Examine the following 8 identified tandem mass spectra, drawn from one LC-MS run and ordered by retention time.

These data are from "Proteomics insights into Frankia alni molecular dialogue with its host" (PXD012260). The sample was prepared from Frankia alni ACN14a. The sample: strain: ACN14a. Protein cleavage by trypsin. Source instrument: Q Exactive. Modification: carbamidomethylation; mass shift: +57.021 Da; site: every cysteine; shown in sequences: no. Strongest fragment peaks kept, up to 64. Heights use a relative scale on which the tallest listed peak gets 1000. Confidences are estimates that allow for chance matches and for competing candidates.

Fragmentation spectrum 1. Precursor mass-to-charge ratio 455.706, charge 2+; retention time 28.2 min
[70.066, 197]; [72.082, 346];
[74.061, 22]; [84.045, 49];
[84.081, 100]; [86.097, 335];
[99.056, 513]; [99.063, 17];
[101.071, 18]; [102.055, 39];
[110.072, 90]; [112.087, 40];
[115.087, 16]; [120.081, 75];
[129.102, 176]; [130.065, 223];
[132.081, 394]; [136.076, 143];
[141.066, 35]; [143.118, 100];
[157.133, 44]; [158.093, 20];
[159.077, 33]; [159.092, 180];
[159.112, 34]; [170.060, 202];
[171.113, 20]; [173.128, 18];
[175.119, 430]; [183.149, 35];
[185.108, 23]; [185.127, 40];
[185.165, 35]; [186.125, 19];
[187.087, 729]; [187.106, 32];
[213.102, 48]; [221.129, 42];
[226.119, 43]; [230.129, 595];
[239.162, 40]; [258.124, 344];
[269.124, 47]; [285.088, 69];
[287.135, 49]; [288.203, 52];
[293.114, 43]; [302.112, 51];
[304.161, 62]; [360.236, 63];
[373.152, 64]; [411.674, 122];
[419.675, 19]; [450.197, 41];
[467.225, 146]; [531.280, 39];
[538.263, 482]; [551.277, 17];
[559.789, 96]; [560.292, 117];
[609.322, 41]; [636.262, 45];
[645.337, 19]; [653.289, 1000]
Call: AWDAYER (0.99)
Source protein: DUF1704 domain-containing protein (FRAAL5442, Q0REN3) | Observed mass: 909.397 Da
Annotated peaks:
[70.066, 197] = unknown; [72.082, 346] = unknown;
[74.061, 22] = unknown; [84.045, 49] = imm(E-18);
[84.081, 100] = unknown; [86.097, 335] = unknown;
[99.056, 513] = unknown; [99.063, 17] = unknown;
[101.071, 18] = unknown; [102.055, 39] = imm(E);
[110.072, 90] = unknown; [112.087, 40] = imm(R-17);
[115.087, 16] = unknown; [120.081, 75] = unknown;
[129.102, 176] = unknown; [130.065, 223] = unknown;
[132.081, 394] = unknown; [136.076, 143] = imm(Y);
[141.066, 35] = unknown; [143.118, 100] = unknown;
[157.133, 44] = unknown; [158.093, 20] = y1-17;
[159.077, 33] = unknown; [159.092, 180] = imm(W);
[159.112, 34] = unknown; [170.060, 202] = unknown;
[171.113, 20] = unknown; [173.128, 18] = unknown;
[175.119, 430] = y1; [183.149, 35] = unknown;
[185.108, 23] = unknown; [185.127, 40] = unknown;
[185.165, 35] = unknown; [186.125, 19] = unknown;
[187.087, 729] = unknown; [187.106, 32] = unknown;
[213.102, 48] = unknown; [221.129, 42] = unknown;
[226.119, 43] = unknown; [230.129, 595] = a2;
[239.162, 40] = unknown; [258.124, 344] = b2;
[269.124, 47] = unknown; [285.088, 69] = unknown;
[287.135, 49] = y2-17; [288.203, 52] = unknown;
[293.114, 43] = int YE; [302.112, 51] = int WD;
[304.161, 62] = y2; [360.236, 63] = unknown;
[373.152, 64] = b3; [411.674, 122] = y6-17(2+);
[419.675, 19] = unknown; [450.197, 41] = y3-17;
[467.225, 146] = y3; [531.280, 39] = unknown;
[538.263, 482] = y4; [551.277, 17] = unknown;
[559.789, 96] = unknown; [560.292, 117] = unknown;
[609.322, 41] = unknown; [636.262, 45] = y5-17;
[645.337, 19] = unknown; [653.289, 1000] = y5

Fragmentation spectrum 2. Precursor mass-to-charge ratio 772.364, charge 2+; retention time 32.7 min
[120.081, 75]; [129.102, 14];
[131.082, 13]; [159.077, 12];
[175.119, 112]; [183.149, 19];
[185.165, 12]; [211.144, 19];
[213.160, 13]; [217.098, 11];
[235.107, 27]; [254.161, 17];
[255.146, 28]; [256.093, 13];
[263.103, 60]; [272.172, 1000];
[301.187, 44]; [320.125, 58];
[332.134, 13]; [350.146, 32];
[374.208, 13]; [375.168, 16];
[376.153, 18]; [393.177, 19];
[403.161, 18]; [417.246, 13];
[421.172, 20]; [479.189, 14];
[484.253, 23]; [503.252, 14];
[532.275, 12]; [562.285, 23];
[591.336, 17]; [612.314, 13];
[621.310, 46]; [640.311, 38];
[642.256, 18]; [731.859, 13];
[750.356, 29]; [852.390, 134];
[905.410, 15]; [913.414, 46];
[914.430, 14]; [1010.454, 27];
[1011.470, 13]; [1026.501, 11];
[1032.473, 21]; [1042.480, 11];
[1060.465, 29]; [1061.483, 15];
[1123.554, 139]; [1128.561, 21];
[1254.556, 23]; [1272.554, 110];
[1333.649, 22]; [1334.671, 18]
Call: FDGTPLYEHPDPR (0.99)
Source protein: 1,4-alpha-glucan branching enzyme GlgB (glgB, Q0RDE2) | Observed mass: 1542.713 Da
Annotated peaks:
[120.081, 75] = imm(F); [129.102, 14] = unknown;
[131.082, 13] = int GT-28; [159.077, 12] = int GT;
[175.119, 112] = y1; [183.149, 19] = int PL-28;
[185.165, 12] = unknown; [211.144, 19] = int PL;
[213.160, 13] = unknown; [217.098, 11] = unknown;
[235.107, 27] = a2; [254.161, 17] = y2-18;
[255.146, 28] = y2-17; [256.093, 13] = unknown;
[263.103, 60] = b2; [272.172, 1000] = y2;
[301.187, 44] = unknown; [320.125, 58] = b3;
[332.134, 13] = unknown; [350.146, 32] = int HPD;
[374.208, 13] = int PLY; [375.168, 16] = unknown;
[376.153, 18] = unknown; [393.177, 19] = a4;
[403.161, 18] = b4-18; [417.246, 13] = unknown;
[421.172, 20] = b4; [479.189, 14] = int EHPD;
[484.253, 23] = y4; [503.252, 14] = int PLYE;
[532.275, 12] = unknown; [562.285, 23] = y9(2+);
[591.336, 17] = unknown; [612.314, 13] = unknown;
[621.310, 46] = y5; [640.311, 38] = int PLYEH;
[642.256, 18] = unknown; [731.859, 13] = unknown;
[750.356, 29] = y6; [852.390, 134] = unknown;
[905.410, 15] = b8-18; [913.414, 46] = y7;
[914.430, 14] = unknown; [1010.454, 27] = unknown;
[1011.470, 13] = unknown; [1026.501, 11] = y8;
[1032.473, 21] = a9; [1042.480, 11] = unknown;
[1060.465, 29] = b9; [1061.483, 15] = unknown;
[1123.554, 139] = y9; [1128.561, 21] = unknown;
[1254.556, 23] = unknown; [1272.554, 110] = b11;
[1333.649, 22] = unknown; [1334.671, 18] = unknown

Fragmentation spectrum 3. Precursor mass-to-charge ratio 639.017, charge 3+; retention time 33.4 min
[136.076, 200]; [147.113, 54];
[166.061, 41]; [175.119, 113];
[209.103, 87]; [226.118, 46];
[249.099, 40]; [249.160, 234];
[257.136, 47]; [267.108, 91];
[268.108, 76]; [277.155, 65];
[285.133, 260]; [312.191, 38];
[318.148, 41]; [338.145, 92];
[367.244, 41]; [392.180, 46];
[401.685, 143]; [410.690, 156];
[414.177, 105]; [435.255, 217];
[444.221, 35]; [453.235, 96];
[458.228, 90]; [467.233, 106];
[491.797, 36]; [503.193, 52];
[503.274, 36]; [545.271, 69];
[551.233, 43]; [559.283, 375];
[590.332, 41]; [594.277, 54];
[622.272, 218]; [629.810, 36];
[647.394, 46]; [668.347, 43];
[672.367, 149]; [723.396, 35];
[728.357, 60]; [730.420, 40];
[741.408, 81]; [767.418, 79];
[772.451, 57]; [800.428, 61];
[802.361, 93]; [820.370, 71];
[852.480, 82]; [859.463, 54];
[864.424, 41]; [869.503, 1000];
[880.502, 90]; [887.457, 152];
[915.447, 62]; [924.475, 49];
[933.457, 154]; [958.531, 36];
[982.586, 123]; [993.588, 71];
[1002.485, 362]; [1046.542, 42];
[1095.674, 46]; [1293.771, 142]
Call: FHEHAPTLLPIRPQMK (0.99)
Source protein: NADH dehydrogenase/NAD(P)H nitroreductase (FRAAL5471, Q0REK4) | Observed mass: 1914.029 Da
Annotated peaks:
[136.076, 200] = unknown; [147.113, 54] = y1;
[166.061, 41] = unknown; [175.119, 113] = unknown;
[209.103, 87] = int HA; [226.118, 46] = int PQ;
[249.099, 40] = int HE-18; [249.160, 234] = unknown;
[257.136, 47] = unknown; [267.108, 91] = int HE;
[268.108, 76] = unknown; [277.155, 65] = unknown;
[285.133, 260] = b2; [312.191, 38] = int PTL;
[318.148, 41] = unknown; [338.145, 92] = int EHA;
[367.244, 41] = int PIR; [392.180, 46] = unknown;
[401.685, 143] = b7-18(2+); [410.690, 156] = b7(2+);
[414.177, 105] = b3; [435.255, 217] = y7(2+);
[444.221, 35] = unknown; [453.235, 96] = unknown;
[458.228, 90] = b8-18(2+); [467.233, 106] = b8(2+);
[491.797, 36] = y8(2+); [503.193, 52] = unknown;
[503.274, 36] = unknown; [545.271, 69] = unknown;
[551.233, 43] = b4; [559.283, 375] = unknown;
[590.332, 41] = unknown; [594.277, 54] = a5;
[622.272, 218] = b5; [629.810, 36] = unknown;
[647.394, 46] = y11(2+); [668.347, 43] = unknown;
[672.367, 149] = unknown; [723.396, 35] = int PIRPQM;
[728.357, 60] = unknown; [730.420, 40] = unknown;
[741.408, 81] = unknown; [767.418, 79] = unknown;
[772.451, 57] = y6; [800.428, 61] = unknown;
[802.361, 93] = b7-18; [820.370, 71] = b7;
[852.480, 82] = y7-17; [859.463, 54] = unknown;
[864.424, 41] = unknown; [869.503, 1000] = y7;
[880.502, 90] = unknown; [887.457, 152] = unknown;
[915.447, 62] = b8-18; [924.475, 49] = unknown;
[933.457, 154] = b8; [958.531, 36] = unknown;
[982.586, 123] = y8; [993.588, 71] = unknown;
[1002.485, 362] = unknown; [1046.542, 42] = b9;
[1095.674, 46] = y9; [1293.771, 142] = y11
Likely interfering peptide: YLDSQLPETGR (2+, m/z 639.82): 175.119 y1; 277.155 b2; 392.180 b3; 559.283 y5; 672.367 y6; 800.428 y7; 887.457 y8; 1002.485 y9

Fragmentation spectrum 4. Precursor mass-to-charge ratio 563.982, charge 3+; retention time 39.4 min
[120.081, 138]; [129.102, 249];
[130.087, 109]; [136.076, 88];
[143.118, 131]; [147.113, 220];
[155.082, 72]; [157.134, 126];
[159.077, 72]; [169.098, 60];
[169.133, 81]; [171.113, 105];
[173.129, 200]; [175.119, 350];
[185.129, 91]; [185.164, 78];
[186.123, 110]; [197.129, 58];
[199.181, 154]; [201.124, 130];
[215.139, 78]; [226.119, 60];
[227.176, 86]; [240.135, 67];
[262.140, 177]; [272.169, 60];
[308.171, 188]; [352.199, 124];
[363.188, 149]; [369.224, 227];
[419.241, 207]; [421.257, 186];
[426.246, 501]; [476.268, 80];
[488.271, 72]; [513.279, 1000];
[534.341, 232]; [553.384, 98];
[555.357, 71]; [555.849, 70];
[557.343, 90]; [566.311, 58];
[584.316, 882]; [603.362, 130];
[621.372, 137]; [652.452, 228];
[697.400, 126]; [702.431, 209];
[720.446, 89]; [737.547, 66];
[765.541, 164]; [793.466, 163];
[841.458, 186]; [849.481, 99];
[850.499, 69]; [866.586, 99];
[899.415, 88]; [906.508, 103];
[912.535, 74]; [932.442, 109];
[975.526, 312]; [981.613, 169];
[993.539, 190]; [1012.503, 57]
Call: VAHLISVEGSLASGPPR (0.99)
Source protein: Uncharacterized protein (FRAAL6510, Q0RBQ1) | Observed mass: 1688.924 Da
Annotated peaks:
[120.081, 138] = unknown; [129.102, 249] = unknown;
[130.087, 109] = unknown; [136.076, 88] = unknown;
[143.118, 131] = a2; [147.113, 220] = unknown;
[155.082, 72] = int GP; [157.134, 126] = int LA-28;
[159.077, 72] = int AS; [169.098, 60] = unknown;
[169.133, 81] = unknown; [171.113, 105] = b2;
[173.129, 200] = int IS-28; [175.119, 350] = y1;
[185.129, 91] = int LA; [185.164, 78] = unknown;
[186.123, 110] = unknown; [197.129, 58] = unknown;
[199.181, 154] = int LI-28; [201.124, 130] = int IS;
[215.139, 78] = unknown; [226.119, 60] = unknown;
[227.176, 86] = int LI; [240.135, 67] = unknown;
[262.140, 177] = unknown; [272.169, 60] = y2;
[308.171, 188] = b3; [352.199, 124] = y3-17;
[363.188, 149] = unknown; [369.224, 227] = y3;
[419.241, 207] = unknown; [421.257, 186] = b4;
[426.246, 501] = y4; [476.268, 80] = unknown;
[488.271, 72] = b10-18(2+); [513.279, 1000] = y5;
[534.341, 232] = b5; [553.384, 98] = unknown;
[555.357, 71] = unknown; [555.849, 70] = unknown;
[557.343, 90] = unknown; [566.311, 58] = y6-18;
[584.316, 882] = y6; [603.362, 130] = b6-18;
[621.372, 137] = b6; [652.452, 228] = unknown;
[697.400, 126] = y7; [702.431, 209] = b7-18;
[720.446, 89] = b7; [737.547, 66] = unknown;
[765.541, 164] = unknown; [793.466, 163] = unknown;
[841.458, 186] = y9; [849.481, 99] = b8;
[850.499, 69] = unknown; [866.586, 99] = unknown;
[899.415, 88] = unknown; [906.508, 103] = b9;
[912.535, 74] = unknown; [932.442, 109] = unknown;
[975.526, 312] = b10-18; [981.613, 169] = unknown;
[993.539, 190] = b10; [1012.503, 57] = unknown

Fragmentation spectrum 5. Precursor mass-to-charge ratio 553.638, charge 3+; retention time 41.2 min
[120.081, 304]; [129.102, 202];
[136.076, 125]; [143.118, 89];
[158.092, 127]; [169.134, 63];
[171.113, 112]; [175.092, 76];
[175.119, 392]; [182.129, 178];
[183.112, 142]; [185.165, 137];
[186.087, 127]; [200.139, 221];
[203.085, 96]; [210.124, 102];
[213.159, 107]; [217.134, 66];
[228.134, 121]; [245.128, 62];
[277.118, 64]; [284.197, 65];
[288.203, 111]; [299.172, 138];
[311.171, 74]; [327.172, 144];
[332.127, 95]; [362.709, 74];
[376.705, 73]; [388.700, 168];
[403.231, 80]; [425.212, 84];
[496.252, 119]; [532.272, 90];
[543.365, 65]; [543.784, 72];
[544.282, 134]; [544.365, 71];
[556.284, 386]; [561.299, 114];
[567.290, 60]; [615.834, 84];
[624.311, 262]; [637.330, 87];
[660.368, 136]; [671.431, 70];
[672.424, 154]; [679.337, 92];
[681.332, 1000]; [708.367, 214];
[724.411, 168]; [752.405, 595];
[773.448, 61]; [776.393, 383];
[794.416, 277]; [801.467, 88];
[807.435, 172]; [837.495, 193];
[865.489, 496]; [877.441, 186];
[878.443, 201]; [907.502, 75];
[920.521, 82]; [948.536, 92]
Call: RLGDGGPVLLGGAAYSR (0.99)
Source protein: PBP domain-containing protein (FRAAL4947, Q0RG01) | Observed mass: 1657.892 Da
Annotated peaks:
[120.081, 304] = unknown; [129.102, 202] = unknown;
[136.076, 125] = imm(Y); [143.118, 89] = int LG-28;
[158.092, 127] = y1-17; [169.134, 63] = unknown;
[171.113, 112] = int LG; [175.092, 76] = unknown;
[175.119, 392] = y1; [182.129, 178] = unknown;
[183.112, 142] = unknown; [185.165, 137] = int VL-28;
[186.087, 127] = int GGA; [200.139, 221] = unknown;
[203.085, 96] = unknown; [210.124, 102] = unknown;
[213.159, 107] = int VL; [217.134, 66] = unknown;
[228.134, 121] = int LGG; [245.128, 62] = unknown;
[277.118, 64] = unknown; [284.197, 65] = int LLG;
[288.203, 111] = unknown; [299.172, 138] = int LGGA;
[311.171, 74] = int GGPV; [327.172, 144] = b7(2+);
[332.127, 95] = unknown; [362.709, 74] = unknown;
[376.705, 73] = b8(2+); [388.700, 168] = unknown;
[403.231, 80] = unknown; [425.212, 84] = y3;
[496.252, 119] = y4; [532.272, 90] = unknown;
[543.365, 65] = unknown; [543.784, 72] = unknown;
[544.282, 134] = unknown; [544.365, 71] = unknown;
[556.284, 386] = b6; [561.299, 114] = unknown;
[567.290, 60] = y5; [615.834, 84] = unknown;
[624.311, 262] = y6; [637.330, 87] = unknown;
[660.368, 136] = unknown; [671.431, 70] = unknown;
[672.424, 154] = unknown; [679.337, 92] = unknown;
[681.332, 1000] = y7; [708.367, 214] = unknown;
[724.411, 168] = a8; [752.405, 595] = b8;
[773.448, 61] = unknown; [776.393, 383] = unknown;
[794.416, 277] = y8; [801.467, 88] = unknown;
[807.435, 172] = unknown; [837.495, 193] = a9;
[865.489, 496] = b9; [877.441, 186] = unknown;
[878.443, 201] = unknown; [907.502, 75] = y9;
[920.521, 82] = unknown; [948.536, 92] = unknown

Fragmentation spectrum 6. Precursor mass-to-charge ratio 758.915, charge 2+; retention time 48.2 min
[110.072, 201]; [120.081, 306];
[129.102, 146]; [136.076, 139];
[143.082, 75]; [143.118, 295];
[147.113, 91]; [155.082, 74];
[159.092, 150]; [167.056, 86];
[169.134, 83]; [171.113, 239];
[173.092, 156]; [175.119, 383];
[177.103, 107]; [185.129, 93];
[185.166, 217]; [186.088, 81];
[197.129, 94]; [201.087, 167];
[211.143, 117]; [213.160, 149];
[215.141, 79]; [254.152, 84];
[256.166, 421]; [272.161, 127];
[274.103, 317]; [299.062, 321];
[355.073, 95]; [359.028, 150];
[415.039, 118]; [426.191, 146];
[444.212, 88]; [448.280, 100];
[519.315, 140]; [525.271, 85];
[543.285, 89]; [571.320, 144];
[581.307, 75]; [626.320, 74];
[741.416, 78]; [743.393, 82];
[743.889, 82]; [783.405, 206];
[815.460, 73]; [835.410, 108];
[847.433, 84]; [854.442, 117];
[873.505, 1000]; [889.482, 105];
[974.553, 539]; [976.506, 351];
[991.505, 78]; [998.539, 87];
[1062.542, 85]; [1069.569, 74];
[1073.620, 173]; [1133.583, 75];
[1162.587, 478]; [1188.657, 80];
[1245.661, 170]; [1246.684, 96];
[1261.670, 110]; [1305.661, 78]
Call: GLTGDVTPASVASTLK (0.99)
Source protein: Lipoprotein (FRAAL0391, Q0RTN2) | Observed mass: 1515.815 Da
Annotated peaks:
[110.072, 201] = unknown; [120.081, 306] = unknown;
[129.102, 146] = y1-18; [136.076, 139] = unknown;
[143.082, 75] = unknown; [143.118, 295] = a2;
[147.113, 91] = y1; [155.082, 74] = unknown;
[159.092, 150] = unknown; [167.056, 86] = unknown;
[169.134, 83] = unknown; [171.113, 239] = b2;
[173.092, 156] = unknown; [175.119, 383] = unknown;
[177.103, 107] = unknown; [185.129, 93] = unknown;
[185.166, 217] = unknown; [186.088, 81] = unknown;
[197.129, 94] = unknown; [201.087, 167] = unknown;
[211.143, 117] = unknown; [213.160, 149] = unknown;
[215.141, 79] = unknown; [254.152, 84] = b3-18;
[256.166, 421] = unknown; [272.161, 127] = b3;
[274.103, 317] = int TGD; [299.062, 321] = unknown;
[355.073, 95] = unknown; [359.028, 150] = unknown;
[415.039, 118] = unknown; [426.191, 146] = b5-18;
[444.212, 88] = b5; [448.280, 100] = y4;
[519.315, 140] = y5; [525.271, 85] = b6-18;
[543.285, 89] = b6; [571.320, 144] = unknown;
[581.307, 75] = unknown; [626.320, 74] = b7-18;
[741.416, 78] = unknown; [743.393, 82] = unknown;
[743.889, 82] = unknown; [783.405, 206] = unknown;
[815.460, 73] = unknown; [835.410, 108] = unknown;
[847.433, 84] = unknown; [854.442, 117] = unknown;
[873.505, 1000] = y9; [889.482, 105] = unknown;
[974.553, 539] = y10; [976.506, 351] = unknown;
[991.505, 78] = unknown; [998.539, 87] = unknown;
[1062.542, 85] = unknown; [1069.569, 74] = b12;
[1073.620, 173] = y11; [1133.583, 75] = unknown;
[1162.587, 478] = unknown; [1188.657, 80] = y12;
[1245.661, 170] = y13; [1246.684, 96] = unknown;
[1261.670, 110] = unknown; [1305.661, 78] = unknown

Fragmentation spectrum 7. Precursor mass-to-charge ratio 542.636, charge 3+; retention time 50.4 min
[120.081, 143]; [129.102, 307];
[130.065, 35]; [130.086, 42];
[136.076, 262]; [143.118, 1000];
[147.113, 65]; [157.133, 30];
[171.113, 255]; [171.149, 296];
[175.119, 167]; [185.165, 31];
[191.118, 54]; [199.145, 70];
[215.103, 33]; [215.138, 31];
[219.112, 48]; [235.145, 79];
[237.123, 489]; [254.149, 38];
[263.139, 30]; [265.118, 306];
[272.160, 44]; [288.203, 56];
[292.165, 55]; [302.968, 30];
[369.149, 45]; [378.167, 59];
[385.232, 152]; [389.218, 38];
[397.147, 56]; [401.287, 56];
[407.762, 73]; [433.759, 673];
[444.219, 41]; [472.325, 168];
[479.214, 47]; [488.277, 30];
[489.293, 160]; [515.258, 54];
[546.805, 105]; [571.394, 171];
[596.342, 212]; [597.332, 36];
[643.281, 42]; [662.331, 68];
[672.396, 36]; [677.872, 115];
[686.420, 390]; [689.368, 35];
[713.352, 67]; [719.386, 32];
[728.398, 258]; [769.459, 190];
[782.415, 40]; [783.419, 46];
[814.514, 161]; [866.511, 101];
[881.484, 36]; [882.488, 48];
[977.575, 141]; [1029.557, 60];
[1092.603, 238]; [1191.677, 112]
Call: GITYVDYKDVALLR (0.99)
Source protein: Small ribosomal subunit protein bS18A (rpsR1, Q0RTD6) | Observed mass: 1624.886 Da
Annotated peaks:
[120.081, 143] = unknown; [129.102, 307] = unknown;
[130.065, 35] = unknown; [130.086, 42] = unknown;
[136.076, 262] = imm(Y); [143.118, 1000] = a2;
[147.113, 65] = unknown; [157.133, 30] = unknown;
[171.113, 255] = b2; [171.149, 296] = unknown;
[175.119, 167] = y1; [185.165, 31] = unknown;
[191.118, 54] = unknown; [199.145, 70] = unknown;
[215.103, 33] = int VD; [215.138, 31] = int IT;
[219.112, 48] = unknown; [235.145, 79] = int YV-28;
[237.123, 489] = int TY-28; [254.149, 38] = b3-18;
[263.139, 30] = int YV; [265.118, 306] = int TY;
[272.160, 44] = b3; [288.203, 56] = y2;
[292.165, 55] = int YK; [302.968, 30] = unknown;
[369.149, 45] = unknown; [378.167, 59] = int YVD;
[385.232, 152] = unknown; [389.218, 38] = unknown;
[397.147, 56] = unknown; [401.287, 56] = y3;
[407.762, 73] = y7(2+); [433.759, 673] = unknown;
[444.219, 41] = unknown; [472.325, 168] = y4;
[479.214, 47] = int TYVD; [488.277, 30] = unknown;
[489.293, 160] = y8(2+); [515.258, 54] = unknown;
[546.805, 105] = y9(2+); [571.394, 171] = y5;
[596.342, 212] = y10(2+); [597.332, 36] = unknown;
[643.281, 42] = unknown; [662.331, 68] = unknown;
[672.396, 36] = unknown; [677.872, 115] = y11(2+);
[686.420, 390] = y6; [689.368, 35] = unknown;
[713.352, 67] = unknown; [719.386, 32] = y12-18(2+);
[728.398, 258] = y12(2+); [769.459, 190] = unknown;
[782.415, 40] = unknown; [783.419, 46] = unknown;
[814.514, 161] = y7; [866.511, 101] = unknown;
[881.484, 36] = unknown; [882.488, 48] = unknown;
[977.575, 141] = y8; [1029.557, 60] = unknown;
[1092.603, 238] = y9; [1191.677, 112] = y10

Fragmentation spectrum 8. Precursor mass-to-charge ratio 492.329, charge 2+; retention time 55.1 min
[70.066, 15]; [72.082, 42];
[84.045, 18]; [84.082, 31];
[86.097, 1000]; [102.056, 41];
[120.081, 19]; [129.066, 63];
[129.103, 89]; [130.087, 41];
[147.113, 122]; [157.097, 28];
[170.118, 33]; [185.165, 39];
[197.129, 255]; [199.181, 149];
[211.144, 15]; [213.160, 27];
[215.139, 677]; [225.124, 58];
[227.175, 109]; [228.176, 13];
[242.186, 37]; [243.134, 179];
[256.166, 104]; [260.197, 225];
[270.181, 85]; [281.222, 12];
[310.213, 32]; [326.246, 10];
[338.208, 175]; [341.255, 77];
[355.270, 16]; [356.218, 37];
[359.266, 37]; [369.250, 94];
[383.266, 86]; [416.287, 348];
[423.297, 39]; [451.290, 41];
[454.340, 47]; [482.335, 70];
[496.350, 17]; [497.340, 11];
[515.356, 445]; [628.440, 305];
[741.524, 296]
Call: EILLVGVLK (0.99)
Source protein: tRNA(Ile)-lysidine synthase (hpt, Q0RBH6) | Observed mass: 982.643 Da
Annotated peaks:
[70.066, 15] = unknown; [72.082, 42] = imm(V);
[84.045, 18] = imm(E-18); [84.082, 31] = imm(K-17);
[86.097, 1000] = imm(L/I); [102.056, 41] = a1;
[120.081, 19] = unknown; [129.066, 63] = unknown;
[129.103, 89] = y1-18; [130.087, 41] = y1-17;
[147.113, 122] = y1; [157.097, 28] = int VG;
[170.118, 33] = unknown; [185.165, 39] = int LV-28;
[197.129, 255] = unknown; [199.181, 149] = int IL-28;
[211.144, 15] = unknown; [213.160, 27] = int LV;
[215.139, 677] = a2; [225.124, 58] = b2-18;
[227.175, 109] = int IL; [228.176, 13] = unknown;
[242.186, 37] = y2-18; [243.134, 179] = b2;
[256.166, 104] = int VGV; [260.197, 225] = y2;
[270.181, 85] = int LVG; [281.222, 12] = unknown;
[310.213, 32] = unknown; [326.246, 10] = int LLV;
[338.208, 175] = b3-18; [341.255, 77] = y3-18;
[355.270, 16] = unknown; [356.218, 37] = b3;
[359.266, 37] = y3; [369.250, 94] = int LVGV;
[383.266, 86] = int LLVG; [416.287, 348] = y4;
[423.297, 39] = unknown; [451.290, 41] = b4-18;
[454.340, 47] = unknown; [482.335, 70] = unknown;
[496.350, 17] = unknown; [497.340, 11] = unknown;
[515.356, 445] = y5; [628.440, 305] = y6;
[741.524, 296] = y7